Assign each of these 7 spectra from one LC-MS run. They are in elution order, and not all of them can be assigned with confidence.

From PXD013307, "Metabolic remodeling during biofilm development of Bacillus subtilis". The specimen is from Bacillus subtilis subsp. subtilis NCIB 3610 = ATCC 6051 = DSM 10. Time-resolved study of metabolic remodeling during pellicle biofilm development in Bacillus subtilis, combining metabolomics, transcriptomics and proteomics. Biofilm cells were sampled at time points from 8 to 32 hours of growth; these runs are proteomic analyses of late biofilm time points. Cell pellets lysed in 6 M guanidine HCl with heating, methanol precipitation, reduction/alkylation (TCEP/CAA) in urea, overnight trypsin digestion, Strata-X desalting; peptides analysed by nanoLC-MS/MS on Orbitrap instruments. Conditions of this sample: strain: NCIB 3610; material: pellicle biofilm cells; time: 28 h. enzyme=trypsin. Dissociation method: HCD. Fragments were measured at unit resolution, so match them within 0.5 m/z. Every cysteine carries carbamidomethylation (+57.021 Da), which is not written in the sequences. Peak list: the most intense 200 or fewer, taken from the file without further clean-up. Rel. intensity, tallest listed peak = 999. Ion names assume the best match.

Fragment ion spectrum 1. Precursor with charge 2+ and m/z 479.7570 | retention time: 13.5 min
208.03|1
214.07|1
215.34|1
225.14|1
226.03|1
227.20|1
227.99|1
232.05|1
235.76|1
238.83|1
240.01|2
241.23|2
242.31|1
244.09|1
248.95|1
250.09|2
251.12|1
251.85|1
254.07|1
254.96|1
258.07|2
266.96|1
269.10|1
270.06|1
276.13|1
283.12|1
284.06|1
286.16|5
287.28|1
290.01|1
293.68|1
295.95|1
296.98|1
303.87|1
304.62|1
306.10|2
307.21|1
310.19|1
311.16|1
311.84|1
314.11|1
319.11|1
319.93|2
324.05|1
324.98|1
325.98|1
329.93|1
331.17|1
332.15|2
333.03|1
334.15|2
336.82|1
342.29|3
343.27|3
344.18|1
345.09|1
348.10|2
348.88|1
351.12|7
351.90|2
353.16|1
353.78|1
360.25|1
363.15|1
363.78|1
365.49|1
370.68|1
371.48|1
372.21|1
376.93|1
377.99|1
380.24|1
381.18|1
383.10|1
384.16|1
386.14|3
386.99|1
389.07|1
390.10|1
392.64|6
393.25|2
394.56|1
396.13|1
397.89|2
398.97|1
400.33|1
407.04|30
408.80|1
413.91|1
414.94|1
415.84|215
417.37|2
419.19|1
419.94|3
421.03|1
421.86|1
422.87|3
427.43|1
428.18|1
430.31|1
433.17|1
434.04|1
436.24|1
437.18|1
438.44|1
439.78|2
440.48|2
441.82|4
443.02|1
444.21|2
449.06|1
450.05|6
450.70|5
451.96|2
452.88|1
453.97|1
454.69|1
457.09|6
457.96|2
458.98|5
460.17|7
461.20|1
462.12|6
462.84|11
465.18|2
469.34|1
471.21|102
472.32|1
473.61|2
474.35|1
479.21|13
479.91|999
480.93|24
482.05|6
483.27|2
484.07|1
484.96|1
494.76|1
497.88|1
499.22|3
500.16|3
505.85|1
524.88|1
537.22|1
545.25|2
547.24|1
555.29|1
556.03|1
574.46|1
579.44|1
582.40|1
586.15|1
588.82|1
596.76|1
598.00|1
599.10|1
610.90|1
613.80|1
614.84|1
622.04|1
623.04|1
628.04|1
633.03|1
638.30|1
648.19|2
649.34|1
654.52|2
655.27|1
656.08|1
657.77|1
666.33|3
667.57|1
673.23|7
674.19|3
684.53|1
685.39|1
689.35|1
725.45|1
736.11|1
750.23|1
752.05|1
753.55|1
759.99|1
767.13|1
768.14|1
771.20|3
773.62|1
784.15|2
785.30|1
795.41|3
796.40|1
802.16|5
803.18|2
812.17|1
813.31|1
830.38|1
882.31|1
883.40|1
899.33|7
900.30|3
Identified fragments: b2 (286.16) | y7-H2O^2 (392.64) | b7^2 (407.04) | y4 (460.17) | y4 isotope (461.20) | y6 (673.23) | y6 isotope (674.19) | y7 (802.16) | y7 isotope (803.18)
Suggested sequence: REGRPSEK
Est. probability: 95%
Mods: none
Monoisotopic mass: 957.4992 Da
Intensity explained: 4%
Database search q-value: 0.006
Protein: Polyribonucleotide nucleotidyltransferase (pnp, P50849)

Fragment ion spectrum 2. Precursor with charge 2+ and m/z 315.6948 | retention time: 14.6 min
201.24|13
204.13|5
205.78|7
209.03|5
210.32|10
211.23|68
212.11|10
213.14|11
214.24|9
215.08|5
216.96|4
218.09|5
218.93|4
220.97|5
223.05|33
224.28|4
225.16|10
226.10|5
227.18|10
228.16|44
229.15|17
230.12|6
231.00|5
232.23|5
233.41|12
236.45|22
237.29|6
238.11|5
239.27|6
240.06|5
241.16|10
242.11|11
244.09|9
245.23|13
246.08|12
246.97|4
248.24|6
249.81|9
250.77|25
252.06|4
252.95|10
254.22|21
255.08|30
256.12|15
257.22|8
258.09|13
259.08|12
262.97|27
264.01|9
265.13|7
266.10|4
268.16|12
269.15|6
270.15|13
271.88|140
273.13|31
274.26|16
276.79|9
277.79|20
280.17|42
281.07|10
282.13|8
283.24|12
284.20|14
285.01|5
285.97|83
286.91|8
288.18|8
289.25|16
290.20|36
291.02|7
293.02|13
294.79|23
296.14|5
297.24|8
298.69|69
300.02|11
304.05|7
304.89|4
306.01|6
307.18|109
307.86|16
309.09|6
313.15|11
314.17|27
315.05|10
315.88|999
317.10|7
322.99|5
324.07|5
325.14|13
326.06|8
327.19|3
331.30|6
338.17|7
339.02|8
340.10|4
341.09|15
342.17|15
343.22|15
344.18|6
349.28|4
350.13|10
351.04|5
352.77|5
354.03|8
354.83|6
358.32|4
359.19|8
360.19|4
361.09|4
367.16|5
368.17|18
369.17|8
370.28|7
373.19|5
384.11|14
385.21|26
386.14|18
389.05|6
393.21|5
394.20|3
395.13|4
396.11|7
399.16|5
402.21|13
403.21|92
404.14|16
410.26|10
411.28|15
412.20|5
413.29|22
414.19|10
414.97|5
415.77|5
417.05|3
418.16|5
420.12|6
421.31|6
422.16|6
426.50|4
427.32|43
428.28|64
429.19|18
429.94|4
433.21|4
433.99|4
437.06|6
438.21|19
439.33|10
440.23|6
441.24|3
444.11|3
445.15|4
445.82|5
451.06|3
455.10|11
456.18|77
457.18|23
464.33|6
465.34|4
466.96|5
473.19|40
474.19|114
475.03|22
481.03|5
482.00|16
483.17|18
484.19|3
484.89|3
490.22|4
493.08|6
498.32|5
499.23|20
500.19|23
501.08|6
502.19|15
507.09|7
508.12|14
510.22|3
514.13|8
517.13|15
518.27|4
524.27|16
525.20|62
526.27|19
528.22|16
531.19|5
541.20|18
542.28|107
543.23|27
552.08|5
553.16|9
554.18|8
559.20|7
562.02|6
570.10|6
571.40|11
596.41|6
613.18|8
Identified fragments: nothing assigned
Suggested sequence: no reliable match

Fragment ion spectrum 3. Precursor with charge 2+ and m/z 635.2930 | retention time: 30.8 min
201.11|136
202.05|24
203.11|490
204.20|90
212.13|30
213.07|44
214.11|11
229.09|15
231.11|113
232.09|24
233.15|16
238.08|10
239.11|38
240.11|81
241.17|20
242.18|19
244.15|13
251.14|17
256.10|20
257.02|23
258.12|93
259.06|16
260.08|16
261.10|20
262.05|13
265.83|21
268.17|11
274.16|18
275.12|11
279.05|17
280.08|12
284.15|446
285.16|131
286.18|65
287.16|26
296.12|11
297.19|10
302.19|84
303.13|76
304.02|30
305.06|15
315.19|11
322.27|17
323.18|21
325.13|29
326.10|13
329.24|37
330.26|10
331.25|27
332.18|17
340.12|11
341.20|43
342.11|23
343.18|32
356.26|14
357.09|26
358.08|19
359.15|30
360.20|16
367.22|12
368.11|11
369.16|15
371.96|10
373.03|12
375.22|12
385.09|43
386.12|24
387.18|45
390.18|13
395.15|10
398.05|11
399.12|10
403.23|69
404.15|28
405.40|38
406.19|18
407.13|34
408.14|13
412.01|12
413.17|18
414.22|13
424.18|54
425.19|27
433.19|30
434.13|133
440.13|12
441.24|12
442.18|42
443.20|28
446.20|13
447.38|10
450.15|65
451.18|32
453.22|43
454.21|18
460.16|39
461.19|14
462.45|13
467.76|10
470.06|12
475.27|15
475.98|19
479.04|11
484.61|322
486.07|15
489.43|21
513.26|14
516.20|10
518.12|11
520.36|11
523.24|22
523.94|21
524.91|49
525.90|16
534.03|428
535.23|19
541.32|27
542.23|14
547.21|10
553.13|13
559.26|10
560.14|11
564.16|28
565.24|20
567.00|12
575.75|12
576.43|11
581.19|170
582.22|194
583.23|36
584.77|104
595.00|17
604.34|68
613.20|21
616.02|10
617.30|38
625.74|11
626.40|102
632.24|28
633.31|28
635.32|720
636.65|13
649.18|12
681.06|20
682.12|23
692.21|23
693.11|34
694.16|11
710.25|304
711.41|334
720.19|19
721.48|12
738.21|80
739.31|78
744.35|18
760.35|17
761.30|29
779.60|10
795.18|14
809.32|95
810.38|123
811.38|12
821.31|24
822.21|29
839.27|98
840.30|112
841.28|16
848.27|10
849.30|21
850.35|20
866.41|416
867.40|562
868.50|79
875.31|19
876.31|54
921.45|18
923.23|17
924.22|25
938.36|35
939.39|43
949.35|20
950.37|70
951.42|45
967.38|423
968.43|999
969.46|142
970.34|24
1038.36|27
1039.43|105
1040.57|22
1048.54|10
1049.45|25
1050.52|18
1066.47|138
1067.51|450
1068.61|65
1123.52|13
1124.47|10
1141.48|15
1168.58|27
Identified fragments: y3-NH3 (302.19) | a3 (403.23) | y4 (434.13) | y8^2 (484.61) | b8^2 (534.03) | b4-H2O (541.32) | p-H2O^2 (626.40) | y6 (711.41) | y7-H2O (821.31) | y7 (839.27) | y8-NH3 (950.37) | y8 (967.38) | b8-NH3 (1049.45) | b8-NH3 isotope (1050.52) | b8 (1066.47)
Suggested sequence: (+42.01)-M(+15.99)IKQNYDDGK
Est. probability: 70%

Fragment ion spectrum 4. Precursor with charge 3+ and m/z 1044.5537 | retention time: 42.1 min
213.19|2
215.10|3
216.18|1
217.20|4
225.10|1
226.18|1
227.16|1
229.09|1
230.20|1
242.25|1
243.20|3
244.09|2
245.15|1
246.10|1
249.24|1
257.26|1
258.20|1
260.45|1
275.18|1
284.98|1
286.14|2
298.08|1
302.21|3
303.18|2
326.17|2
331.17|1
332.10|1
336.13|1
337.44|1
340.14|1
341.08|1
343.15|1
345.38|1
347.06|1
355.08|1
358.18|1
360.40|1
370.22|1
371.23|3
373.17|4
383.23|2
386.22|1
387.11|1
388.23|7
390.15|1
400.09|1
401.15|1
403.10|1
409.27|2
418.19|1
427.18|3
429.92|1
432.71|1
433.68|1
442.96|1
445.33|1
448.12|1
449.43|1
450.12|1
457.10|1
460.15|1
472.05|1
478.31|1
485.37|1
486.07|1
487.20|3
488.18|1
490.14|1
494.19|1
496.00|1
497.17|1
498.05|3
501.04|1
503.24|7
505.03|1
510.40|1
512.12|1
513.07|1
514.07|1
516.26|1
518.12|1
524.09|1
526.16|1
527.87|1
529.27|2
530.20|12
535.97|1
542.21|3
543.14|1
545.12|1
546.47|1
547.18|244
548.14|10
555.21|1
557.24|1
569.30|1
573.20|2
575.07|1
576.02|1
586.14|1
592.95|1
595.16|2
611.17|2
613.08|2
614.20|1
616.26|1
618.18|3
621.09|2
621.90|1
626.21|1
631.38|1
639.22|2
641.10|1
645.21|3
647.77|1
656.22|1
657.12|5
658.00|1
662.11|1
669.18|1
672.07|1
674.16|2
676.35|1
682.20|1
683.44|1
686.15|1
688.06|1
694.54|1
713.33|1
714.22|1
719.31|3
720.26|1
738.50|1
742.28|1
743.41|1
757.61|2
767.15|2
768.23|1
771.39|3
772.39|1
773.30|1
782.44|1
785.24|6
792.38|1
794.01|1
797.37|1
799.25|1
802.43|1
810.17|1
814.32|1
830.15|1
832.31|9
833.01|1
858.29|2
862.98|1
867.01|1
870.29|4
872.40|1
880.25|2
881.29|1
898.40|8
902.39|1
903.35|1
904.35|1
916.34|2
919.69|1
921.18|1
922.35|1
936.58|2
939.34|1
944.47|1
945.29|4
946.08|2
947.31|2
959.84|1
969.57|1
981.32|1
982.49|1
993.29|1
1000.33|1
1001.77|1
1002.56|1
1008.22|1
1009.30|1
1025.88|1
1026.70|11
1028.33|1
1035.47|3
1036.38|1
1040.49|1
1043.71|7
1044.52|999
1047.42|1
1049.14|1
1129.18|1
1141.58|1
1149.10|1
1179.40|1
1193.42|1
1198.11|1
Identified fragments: y9^2 (530.20)
Suggested sequence: LEWLTEYFPFIPHSNVVLCGNKNIIK
Est. probability: 60%

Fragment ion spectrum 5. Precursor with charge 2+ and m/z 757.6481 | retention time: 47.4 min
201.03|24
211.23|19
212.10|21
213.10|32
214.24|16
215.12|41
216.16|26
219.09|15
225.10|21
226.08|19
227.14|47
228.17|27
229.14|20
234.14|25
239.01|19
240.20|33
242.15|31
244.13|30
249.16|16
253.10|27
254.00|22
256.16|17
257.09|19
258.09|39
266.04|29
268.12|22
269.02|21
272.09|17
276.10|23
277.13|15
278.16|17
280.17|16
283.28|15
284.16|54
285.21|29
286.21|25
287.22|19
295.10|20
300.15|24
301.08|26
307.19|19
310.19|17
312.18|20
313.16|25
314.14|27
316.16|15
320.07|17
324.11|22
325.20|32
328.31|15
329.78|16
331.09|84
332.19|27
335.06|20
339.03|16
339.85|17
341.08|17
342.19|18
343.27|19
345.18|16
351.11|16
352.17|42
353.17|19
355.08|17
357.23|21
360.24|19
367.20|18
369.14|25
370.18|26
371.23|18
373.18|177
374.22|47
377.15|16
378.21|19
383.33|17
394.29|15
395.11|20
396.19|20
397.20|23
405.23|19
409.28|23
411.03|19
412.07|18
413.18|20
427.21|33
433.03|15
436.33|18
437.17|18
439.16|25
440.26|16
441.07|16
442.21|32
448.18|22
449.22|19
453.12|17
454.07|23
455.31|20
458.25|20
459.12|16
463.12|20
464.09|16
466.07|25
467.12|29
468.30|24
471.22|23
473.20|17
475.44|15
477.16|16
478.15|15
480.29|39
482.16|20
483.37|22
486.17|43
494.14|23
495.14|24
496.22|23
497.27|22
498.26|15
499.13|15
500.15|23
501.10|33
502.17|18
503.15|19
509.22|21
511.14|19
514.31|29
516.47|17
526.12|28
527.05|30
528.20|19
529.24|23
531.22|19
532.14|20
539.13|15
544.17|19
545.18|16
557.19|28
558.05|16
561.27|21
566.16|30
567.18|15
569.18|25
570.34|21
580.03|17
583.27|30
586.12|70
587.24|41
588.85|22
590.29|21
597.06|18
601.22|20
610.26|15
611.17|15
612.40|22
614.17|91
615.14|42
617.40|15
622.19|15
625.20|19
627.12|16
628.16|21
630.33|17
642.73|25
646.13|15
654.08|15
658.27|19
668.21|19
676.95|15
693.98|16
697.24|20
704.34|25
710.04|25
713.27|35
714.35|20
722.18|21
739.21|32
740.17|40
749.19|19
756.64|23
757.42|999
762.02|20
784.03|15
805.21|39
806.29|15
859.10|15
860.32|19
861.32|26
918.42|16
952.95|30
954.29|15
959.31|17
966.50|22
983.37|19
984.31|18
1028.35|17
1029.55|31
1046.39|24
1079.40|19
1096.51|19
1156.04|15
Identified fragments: nothing assigned
Suggested sequence: none found

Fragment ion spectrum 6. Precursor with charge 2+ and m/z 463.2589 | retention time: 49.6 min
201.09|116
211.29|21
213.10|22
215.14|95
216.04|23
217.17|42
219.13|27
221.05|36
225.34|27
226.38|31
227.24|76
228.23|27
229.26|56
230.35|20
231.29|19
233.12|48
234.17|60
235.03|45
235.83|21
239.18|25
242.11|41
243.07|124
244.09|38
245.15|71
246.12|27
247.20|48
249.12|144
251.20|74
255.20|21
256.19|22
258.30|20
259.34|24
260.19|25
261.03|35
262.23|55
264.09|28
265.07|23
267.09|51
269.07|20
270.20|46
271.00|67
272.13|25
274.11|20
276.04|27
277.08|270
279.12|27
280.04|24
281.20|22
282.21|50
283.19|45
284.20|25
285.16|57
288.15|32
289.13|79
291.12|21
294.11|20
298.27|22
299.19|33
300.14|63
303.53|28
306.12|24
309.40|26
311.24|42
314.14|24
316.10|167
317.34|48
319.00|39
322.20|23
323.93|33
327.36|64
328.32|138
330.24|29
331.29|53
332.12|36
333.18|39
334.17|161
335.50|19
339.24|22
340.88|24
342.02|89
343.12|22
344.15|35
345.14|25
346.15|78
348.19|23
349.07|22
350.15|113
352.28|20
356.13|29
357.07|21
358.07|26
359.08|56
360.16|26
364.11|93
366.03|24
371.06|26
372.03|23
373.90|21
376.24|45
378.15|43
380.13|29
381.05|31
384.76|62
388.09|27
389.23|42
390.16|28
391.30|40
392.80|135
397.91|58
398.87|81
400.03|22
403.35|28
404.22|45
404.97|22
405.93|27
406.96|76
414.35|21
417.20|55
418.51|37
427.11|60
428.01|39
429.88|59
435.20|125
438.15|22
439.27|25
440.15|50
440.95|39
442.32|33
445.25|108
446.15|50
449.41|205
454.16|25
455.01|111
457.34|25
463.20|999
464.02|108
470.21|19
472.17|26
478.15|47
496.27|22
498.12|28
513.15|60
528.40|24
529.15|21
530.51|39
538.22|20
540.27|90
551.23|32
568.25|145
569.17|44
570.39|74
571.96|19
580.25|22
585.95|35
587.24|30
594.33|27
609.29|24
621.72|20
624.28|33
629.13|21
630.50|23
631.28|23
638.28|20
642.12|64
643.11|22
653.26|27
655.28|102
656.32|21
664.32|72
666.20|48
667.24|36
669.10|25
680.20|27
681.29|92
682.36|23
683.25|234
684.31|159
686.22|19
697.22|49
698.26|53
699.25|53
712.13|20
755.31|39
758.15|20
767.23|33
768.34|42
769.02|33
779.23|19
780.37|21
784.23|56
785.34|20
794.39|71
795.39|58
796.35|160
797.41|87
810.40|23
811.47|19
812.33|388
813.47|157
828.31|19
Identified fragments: nothing assigned
Suggested sequence: unidentified

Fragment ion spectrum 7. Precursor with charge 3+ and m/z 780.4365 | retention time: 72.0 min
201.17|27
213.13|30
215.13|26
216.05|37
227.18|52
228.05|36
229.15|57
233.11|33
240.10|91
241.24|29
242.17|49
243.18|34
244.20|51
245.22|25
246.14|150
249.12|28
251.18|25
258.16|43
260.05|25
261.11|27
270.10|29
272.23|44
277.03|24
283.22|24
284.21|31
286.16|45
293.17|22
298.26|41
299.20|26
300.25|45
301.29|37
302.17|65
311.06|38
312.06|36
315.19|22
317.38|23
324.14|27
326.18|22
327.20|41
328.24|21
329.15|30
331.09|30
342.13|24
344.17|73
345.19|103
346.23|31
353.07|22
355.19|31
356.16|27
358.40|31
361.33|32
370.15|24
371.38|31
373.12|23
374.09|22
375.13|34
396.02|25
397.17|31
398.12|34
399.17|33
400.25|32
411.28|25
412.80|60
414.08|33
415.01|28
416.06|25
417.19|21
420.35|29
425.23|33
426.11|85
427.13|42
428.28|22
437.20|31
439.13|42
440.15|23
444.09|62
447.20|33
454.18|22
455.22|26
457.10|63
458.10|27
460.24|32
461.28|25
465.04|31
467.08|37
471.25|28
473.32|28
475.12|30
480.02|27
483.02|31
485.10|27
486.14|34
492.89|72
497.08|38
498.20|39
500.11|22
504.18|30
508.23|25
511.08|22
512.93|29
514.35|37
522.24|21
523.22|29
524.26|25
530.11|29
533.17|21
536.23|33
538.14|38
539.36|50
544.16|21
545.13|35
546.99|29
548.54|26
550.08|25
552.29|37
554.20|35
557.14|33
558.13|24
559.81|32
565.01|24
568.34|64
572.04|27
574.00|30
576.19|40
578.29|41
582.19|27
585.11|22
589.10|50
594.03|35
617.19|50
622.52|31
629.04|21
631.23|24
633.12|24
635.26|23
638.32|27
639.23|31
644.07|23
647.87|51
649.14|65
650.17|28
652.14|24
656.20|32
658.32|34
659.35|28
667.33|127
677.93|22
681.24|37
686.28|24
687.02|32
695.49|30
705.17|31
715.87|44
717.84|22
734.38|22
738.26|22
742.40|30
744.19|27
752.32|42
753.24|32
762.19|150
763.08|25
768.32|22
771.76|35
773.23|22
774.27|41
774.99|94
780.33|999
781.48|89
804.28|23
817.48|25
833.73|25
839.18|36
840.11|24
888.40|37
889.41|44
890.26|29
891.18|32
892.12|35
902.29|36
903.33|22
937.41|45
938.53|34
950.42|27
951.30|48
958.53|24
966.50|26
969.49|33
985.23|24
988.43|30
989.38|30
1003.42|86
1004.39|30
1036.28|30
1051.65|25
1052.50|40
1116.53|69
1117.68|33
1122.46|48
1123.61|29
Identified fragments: y2 (246.14) | b2 (258.16) | b3 (329.15) | y3 (361.33) | b4 (444.09) | b10^2 (574.00) | y12^2 (647.87) | y14^2 (762.19) | b7 (817.48) | y16^2 (892.12) | y9 (1051.65) | y10 (1122.46) | y10 isotope (1123.61)
Suggested sequence: EKADLFIVETAALVHDLIDVK
Est. probability: 60%